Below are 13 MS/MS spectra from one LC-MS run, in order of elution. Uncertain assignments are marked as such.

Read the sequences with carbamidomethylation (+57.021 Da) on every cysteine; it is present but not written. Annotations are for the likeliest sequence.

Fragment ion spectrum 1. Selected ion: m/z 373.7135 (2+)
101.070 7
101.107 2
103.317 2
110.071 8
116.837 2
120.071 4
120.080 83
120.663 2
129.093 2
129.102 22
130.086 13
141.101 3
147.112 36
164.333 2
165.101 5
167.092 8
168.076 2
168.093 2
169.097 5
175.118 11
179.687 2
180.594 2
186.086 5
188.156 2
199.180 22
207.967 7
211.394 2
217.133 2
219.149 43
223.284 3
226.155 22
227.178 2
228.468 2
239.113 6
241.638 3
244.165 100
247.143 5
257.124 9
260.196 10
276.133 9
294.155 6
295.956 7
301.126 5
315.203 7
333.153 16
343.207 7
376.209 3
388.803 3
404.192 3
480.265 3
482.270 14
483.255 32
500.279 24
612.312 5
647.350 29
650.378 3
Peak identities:
immonium Q 101.070
immonium K 101.107
immonium F 120.080
y1-H2O 129.102
y1-NH3 130.086
int. AP-CO 141.101
y1 147.112
int. AP 169.097
int. QG 186.086
a2 219.149
y2-H2O 226.155
y2 244.165
b2 247.143
int. QGA 257.124
int. FQ 276.133
y3 315.203
int. FQG 333.153
int. FQGA 404.192
y5-NH3 483.255
y5 500.279
y6 647.350
Candidate sequences: {"VFQGAPK": "98%"}
Matched intensity: 73%; Neutral mass: 745.412 Da; Order not fixed by the main ion series: Q3-G4

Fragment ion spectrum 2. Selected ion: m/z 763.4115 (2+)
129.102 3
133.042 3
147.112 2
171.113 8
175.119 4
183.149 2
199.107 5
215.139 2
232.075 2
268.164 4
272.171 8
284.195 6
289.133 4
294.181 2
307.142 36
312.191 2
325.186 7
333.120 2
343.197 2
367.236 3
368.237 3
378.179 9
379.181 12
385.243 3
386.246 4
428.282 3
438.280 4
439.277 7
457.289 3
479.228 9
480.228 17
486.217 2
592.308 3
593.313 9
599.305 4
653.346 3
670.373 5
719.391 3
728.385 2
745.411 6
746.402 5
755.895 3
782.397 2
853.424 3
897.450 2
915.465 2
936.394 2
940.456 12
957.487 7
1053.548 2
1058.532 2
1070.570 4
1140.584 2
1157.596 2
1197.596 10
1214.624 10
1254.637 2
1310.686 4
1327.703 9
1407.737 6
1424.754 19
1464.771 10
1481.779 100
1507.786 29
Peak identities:
a2 171.113
y1 175.119
b2 199.107
int. PLG 268.164
y2 272.171
a3 284.195
b3-H2O 294.181
b3 312.191
y11-NH3++ 599.305
y5-NH3 653.346
y5 670.373
y7-NH3 853.424
y8-NH3 940.456
y8 957.487
y9-NH3 1053.548
y9 1070.570
y10-NH3 1140.584
y10 1157.596
y11-NH3 1197.596
y11 1214.624
b12 1254.637
y12-NH3 1310.686
y12 1327.703
y13-NH3 1407.737
y13 1424.754
Candidate sequences: {"TPLGSISAENQRPR": "99%"}
Matched intensity: 31%; Neutral mass: 1524.808 Da; Order not fixed by the main ion series: S7-E9, N10-R12

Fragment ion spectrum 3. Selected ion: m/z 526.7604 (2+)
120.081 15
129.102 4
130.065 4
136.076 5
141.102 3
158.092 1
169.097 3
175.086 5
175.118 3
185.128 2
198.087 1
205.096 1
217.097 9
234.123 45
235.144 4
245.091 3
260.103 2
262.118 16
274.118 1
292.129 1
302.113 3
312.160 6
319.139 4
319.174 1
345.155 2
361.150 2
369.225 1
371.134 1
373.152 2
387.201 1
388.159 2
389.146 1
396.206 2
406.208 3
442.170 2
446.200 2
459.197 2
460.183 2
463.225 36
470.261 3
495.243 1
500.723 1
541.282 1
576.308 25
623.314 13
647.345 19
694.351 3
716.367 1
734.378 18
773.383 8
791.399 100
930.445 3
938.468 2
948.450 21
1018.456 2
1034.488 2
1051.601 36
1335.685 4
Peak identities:
immonium F 120.081
y1-NH3 158.092
y1 175.118
int. AL 185.128
int. FG 205.096
a2 234.123
b2-NH3 245.091
b2 262.118
int. FGS-H2O 274.118
int. FGS 292.129
b3-NH3 302.113
b3 319.139
y3 319.174
y9-H2O++ 387.201
b4-H2O 388.159
b4-NH3 389.146
y9++ 396.206
y4 406.208
y5-NH3 446.200
b5-H2O 459.197
b5-NH3 460.183
y5 463.225
y6 576.308
y7 647.345
y8-H2O 716.367
y8 734.378
y9-H2O 773.383
y9 791.399
y10 938.468
Candidate sequences: {"NFGSALGSSGR": "99%"}
Matched intensity: 69%; Neutral mass: 1051.506 Da; Order not fixed by the main ion series: S9-G10

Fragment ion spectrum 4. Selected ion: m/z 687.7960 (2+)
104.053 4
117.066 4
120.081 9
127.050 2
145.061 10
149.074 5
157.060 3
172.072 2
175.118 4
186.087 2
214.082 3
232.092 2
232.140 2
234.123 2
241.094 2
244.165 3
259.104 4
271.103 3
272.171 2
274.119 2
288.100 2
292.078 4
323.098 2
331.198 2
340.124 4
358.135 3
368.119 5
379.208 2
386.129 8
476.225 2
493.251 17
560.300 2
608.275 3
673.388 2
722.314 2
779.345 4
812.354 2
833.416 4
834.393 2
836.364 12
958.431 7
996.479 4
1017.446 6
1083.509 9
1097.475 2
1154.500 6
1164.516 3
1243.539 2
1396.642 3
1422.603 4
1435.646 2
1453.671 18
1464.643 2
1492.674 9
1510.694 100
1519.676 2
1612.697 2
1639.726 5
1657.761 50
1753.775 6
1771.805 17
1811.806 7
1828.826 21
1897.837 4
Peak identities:
immonium M 104.053
y2 244.165
b2 292.078
y3 331.198
y5 560.300
y6 673.388
y7 833.416
y8 996.479
y9 1083.509
y10 1243.539
Candidate sequences: {"MCSYCLQTSPK": "90%"}
Matched intensity: 8%; Neutral mass: 1373.577 Da; Order not fixed by the main ion series: Q7-T8, P10-K11

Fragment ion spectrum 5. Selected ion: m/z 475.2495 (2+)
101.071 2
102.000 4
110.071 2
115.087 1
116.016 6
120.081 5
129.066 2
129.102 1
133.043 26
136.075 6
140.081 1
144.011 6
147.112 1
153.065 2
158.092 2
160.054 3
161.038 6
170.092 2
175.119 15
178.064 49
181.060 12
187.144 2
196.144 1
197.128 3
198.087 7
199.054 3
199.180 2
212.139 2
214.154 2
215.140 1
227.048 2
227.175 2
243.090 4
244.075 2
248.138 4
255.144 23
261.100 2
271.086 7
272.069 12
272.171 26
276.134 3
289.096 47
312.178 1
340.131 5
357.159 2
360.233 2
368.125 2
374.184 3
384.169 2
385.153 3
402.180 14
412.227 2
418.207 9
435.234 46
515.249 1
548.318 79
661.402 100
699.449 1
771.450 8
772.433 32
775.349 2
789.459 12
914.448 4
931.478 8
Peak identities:
immonium Q 101.071
a1 133.043
immonium Y 136.075
y1-NH3 158.092
y1 175.119
int. II-CO 199.180
int. II 227.175
y2-NH3 255.144
a2 261.100
b2-H2O 271.086
b2-NH3 272.069
y2 272.171
b2 289.096
a3 374.184
b3-H2O 384.169
b3-NH3 385.153
b3 402.180
y3-NH3 418.207
y3 435.234
y4 548.318
y5 661.402
y6-NH3 772.433
y6 789.459
Candidate sequences: {"CQIIYPR": "99%"}
Matched intensity: 72%; Neutral mass: 948.484 Da; Order not fixed by the main ion series: none

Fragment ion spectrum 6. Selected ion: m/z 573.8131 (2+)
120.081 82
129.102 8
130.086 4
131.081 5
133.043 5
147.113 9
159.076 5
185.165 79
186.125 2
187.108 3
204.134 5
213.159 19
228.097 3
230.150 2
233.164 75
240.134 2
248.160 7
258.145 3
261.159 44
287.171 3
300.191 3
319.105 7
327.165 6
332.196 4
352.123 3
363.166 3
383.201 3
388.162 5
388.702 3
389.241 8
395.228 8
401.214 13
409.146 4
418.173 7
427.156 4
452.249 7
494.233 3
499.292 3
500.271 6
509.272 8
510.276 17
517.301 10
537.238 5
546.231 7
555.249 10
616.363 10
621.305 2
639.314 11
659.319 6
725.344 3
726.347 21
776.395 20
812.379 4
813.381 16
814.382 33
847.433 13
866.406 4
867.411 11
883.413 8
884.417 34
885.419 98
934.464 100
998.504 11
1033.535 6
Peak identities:
y1-H2O 129.102
y1-NH3 130.086
immonium C(cam) 133.043
y1 147.113
a2 185.165
b2 213.159
y2-H2O 258.145
b3 300.191
int. SAC 319.105
int. CVQ 388.162
y6++ 388.702
y3 389.241
int. VSAC 418.173
y4-NH3 500.271
y4 517.301
y5 616.363
y6 776.395
y7 847.433
y8 934.464
y9 1033.535
Candidate sequences: {"LVSACVQLEK": "99%"}
Matched intensity: 35%; Neutral mass: 1145.612 Da; Order not fixed by the main ion series: L8-E9

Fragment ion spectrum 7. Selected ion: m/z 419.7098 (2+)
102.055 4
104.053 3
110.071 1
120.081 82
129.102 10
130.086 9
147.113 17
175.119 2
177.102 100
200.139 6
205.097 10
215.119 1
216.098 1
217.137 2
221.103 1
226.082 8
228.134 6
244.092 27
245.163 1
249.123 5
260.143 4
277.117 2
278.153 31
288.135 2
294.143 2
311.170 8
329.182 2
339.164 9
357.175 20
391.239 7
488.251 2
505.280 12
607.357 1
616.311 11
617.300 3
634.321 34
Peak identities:
immonium E 102.055
immonium M 104.053
immonium F 120.081
y1-H2O 129.102
y1-NH3 130.086
y1 147.113
a2 177.102
int. NI-CO 200.139
b2 205.097
int. EN-CO 216.098
int. EN-H2O 226.082
int. NI 228.134
int. EN 244.092
int. FE-CO 249.123
y2-H2O 260.143
int. FE 277.117
y2 278.153
int. ENI-H2O 339.164
int. ENI 357.175
y3 391.239
y4-NH3 488.251
y4 505.280
y5-H2O 616.311
y5-NH3 617.300
y5 634.321
Candidate sequences: {"GFENIMK": "99%"}
Matched intensity: 95%; Neutral mass: 837.405 Da; Order not fixed by the main ion series: G1-F2

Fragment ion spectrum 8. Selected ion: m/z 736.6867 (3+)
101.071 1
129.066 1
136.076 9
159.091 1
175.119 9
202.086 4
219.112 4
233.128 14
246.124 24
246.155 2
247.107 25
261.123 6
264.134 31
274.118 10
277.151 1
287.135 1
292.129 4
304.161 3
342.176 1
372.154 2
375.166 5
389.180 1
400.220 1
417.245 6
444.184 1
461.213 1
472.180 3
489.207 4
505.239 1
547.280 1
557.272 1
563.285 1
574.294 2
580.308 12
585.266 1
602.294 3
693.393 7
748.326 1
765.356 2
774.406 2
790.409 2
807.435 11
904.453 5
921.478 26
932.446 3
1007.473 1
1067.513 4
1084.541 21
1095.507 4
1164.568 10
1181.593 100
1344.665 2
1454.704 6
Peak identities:
immonium Q 101.071
immonium W 159.091
y1 175.119
y2 246.155
y5 547.280
y7 774.406
Candidate sequences: {"AHGHLQSATDTWENLVSDAR": "60%"}
Neutral mass: 2207.038 Da

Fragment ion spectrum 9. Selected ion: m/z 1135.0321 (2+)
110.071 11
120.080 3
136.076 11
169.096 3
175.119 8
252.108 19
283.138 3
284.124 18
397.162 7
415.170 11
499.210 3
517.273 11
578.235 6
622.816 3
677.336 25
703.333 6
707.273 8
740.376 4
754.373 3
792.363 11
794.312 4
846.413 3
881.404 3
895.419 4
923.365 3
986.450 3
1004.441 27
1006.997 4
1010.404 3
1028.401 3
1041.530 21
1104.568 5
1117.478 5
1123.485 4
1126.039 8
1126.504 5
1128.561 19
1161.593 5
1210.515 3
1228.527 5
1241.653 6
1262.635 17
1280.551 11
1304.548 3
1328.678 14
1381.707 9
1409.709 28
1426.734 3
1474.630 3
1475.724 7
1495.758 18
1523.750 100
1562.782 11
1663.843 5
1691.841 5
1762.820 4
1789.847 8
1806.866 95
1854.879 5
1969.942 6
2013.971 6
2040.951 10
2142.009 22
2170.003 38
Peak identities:
immonium H 110.071
immonium F 120.080
immonium Y 136.076
y1 175.119
b2 252.108
b3-H2O 397.162
b3 415.170
y4 517.273
b4 578.235
y6 703.333
b5 707.273
b6 794.312
y16++ 846.413
b7-H2O 923.365
b8-H2O 1010.404
b8 1028.401
y10 1041.530
b9-H2O 1123.485
precursor-H2O++ 1126.039
precursor-NH3++ 1126.504
y11 1128.561
b10-H2O 1210.515
b10 1228.527
y12 1241.653
y13 1328.678
y14 1475.724
y15 1562.782
y16 1691.841
y17 1854.879
Candidate sequences: {"HNYYESFSLSPAAVADNVER": "99%"}
Matched intensity: 31%; Neutral mass: 2268.050 Da; Order not fixed by the main ion series: H1-N2, P11-V14, A15-D16, N17-E19

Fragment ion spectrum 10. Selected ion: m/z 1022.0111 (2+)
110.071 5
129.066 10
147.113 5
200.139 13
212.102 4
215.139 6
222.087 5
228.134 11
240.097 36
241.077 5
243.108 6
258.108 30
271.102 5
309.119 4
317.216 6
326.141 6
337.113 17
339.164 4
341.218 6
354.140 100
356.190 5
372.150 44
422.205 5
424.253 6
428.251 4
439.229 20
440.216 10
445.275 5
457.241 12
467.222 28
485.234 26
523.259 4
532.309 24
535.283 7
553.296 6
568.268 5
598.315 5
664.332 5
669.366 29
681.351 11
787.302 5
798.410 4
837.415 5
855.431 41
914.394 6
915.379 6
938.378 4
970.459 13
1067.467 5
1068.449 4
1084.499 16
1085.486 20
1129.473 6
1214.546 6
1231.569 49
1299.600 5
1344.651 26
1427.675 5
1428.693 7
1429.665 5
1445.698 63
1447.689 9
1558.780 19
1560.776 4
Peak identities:
immonium H 110.071
y1 147.113
int. NL-CO 200.139
int. IT 215.139
int. NL 228.134
b2-H2O 240.097
int. QN 243.108
b2 258.108
y3 317.216
int. NLI 341.218
b3-H2O 354.140
int. QNL 356.190
b3 372.150
y4-NH3 428.251
y4 445.275
a4 457.241
b4-H2O 467.222
b4 485.234
y5 532.309
b5 598.315
y6 669.366
b6-H2O 681.351
y7 798.410
y8-H2O 837.415
y8 855.431
y9 970.459
y10-NH3 1067.467
y10 1084.499
y11-NH3 1214.546
y11 1231.569
y12 1344.651
y13 1445.698
y14 1558.780
Candidate sequences: {"EQNLITLFNDGEHSQGLK": "99%"}
Matched intensity: 75%; Neutral mass: 2042.008 Da; Order not fixed by the main ion series: E1-Q2, G16-L17

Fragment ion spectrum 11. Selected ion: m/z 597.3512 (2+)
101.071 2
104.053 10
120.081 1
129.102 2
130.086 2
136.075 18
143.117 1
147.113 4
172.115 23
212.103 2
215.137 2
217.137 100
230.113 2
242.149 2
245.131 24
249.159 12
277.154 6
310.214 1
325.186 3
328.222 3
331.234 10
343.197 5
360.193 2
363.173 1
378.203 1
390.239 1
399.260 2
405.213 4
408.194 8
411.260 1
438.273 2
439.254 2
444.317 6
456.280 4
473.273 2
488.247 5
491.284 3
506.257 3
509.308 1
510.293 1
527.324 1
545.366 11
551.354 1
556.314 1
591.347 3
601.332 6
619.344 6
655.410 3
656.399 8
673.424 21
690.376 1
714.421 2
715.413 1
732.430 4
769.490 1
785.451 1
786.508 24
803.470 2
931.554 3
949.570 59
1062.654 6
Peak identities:
immonium Q 101.071
immonium M 104.053
y1-H2O 129.102
y1-NH3 130.086
immonium Y 136.075
y1 147.113
int. QT-H2O 212.103
int. TL 215.137
a2 217.137
int. QT 230.113
int. LQ 242.149
b2 245.131
int. IY-CO 249.159
int. IY 277.154
int. TLL-H2O 310.214
int. LQT-H2O 325.186
int. TLL 328.222
y3 331.234
int. LQT 343.197
int. IYL 390.239
int. TLLA 399.260
int. YLQ 405.213
b3 408.194
y4 444.317
int. LQTL 456.280
int. YLQT 506.257
y5 545.366
y6-H2O 655.410
y6-NH3 656.399
y6 673.424
y7 786.508
y8-H2O 931.554
y8 949.570
y9 1062.654
Candidate sequences: {"MIYLQTLLAK": "99%"}
Matched intensity: 83%; Neutral mass: 1192.688 Da; Order not fixed by the main ion series: L8-A9

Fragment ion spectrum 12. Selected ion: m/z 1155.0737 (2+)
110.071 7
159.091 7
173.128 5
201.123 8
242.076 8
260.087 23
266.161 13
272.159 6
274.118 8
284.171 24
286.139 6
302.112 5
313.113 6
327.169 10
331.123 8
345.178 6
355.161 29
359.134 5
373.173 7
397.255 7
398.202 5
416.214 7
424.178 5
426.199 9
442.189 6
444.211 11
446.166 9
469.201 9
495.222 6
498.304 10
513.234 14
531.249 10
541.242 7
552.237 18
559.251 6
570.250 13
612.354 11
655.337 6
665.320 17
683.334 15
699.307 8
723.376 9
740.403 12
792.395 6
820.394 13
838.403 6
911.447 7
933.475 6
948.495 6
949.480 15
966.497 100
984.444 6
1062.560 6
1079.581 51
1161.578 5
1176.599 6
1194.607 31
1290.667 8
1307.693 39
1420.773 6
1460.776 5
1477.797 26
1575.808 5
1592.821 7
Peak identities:
immonium H 110.071
immonium W 159.091
int. SL-CO 173.128
int. SL 201.123
b3-H2O 242.076
b3 260.087
y2-H2O 266.161
int. SLA 272.159
int. SW 274.118
y2 284.171
int. DGI 286.139
int. WD 302.112
a4 345.178
b4-H2O 355.161
int. WDG 359.134
b4 373.173
y3 397.255
a5 416.214
b5-H2O 426.199
b5 444.211
int. SWDG 446.166
int. PEQN 469.201
y4 498.304
b6-H2O 513.234
int. PEQNT 570.250
int. PEQNTI 683.334
b7-H2O 699.307
y6-NH3 723.376
y6 740.403
y16++ 933.475
y8-H2O 948.495
y8-NH3 949.480
y8 966.497
b10-H2O 984.444
y9-NH3 1062.560
y9 1079.581
y10-H2O 1176.599
y10 1194.607
y11-NH3 1290.667
y11 1307.693
y12 1420.773
y13-NH3 1460.776
y13 1477.797
y14-NH3 1575.808
y14 1592.821
Candidate sequences: {"GDSLASWDGILDLPEQNTIHK": "99%"}
Matched intensity: 80%; Neutral mass: 2308.133 Da; Order not fixed by the main ion series: G1-S3, S6-W7, P14-E15, Q16-N17, H20-K21

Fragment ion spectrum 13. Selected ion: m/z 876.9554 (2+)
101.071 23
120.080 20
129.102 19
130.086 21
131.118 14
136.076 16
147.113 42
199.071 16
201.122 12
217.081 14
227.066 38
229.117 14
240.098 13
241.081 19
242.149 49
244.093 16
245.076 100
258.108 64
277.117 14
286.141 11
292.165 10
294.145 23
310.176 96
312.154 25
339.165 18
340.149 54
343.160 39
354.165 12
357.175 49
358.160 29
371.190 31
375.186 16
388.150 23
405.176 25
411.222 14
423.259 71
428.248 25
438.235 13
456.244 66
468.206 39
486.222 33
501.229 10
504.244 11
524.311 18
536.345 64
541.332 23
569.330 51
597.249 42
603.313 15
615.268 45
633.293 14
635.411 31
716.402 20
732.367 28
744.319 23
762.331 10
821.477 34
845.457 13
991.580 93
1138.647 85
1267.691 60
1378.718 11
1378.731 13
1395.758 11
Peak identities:
immonium Q 101.071
immonium F 120.080
y1-H2O 129.102
y1-NH3 130.086
immonium Y 136.076
y1 147.113
int. DL-CO 201.122
a2 217.081
b2-H2O 227.066
int. DL 229.117
int. QE-H2O 240.098
int. LQ 242.149
int. GGE 244.093
b2 245.076
int. QE 258.108
int. EF 277.117
int. GEV 286.141
y2-H2O 292.165
y2 310.176
b3-H2O 340.149
int. GGEV 343.160
int. DLQ 357.175
b3 358.160
int. LQE 371.190
int. QEF 405.176
y3 423.259
b4-H2O 468.206
b4 486.222
y4 536.345
b5-H2O 597.249
b5 615.268
y5 635.411
b6-H2O 744.319
b6 762.331
y7 821.477
y9 991.580
y10 1138.647
y11 1267.691
y12-NH3 1378.731
y12 1395.758
Candidate sequences: {"EDLQEFLGGEVLLYK": "99%"}
Matched intensity: 75%; Neutral mass: 1751.896 Da; Order not fixed by the main ion series: E1-D2, L7-G8, G9-E10

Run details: Peptides were generated by digestion with trypsin. Measurements were performed with Orbitrap Fusion Lumos as the instrument.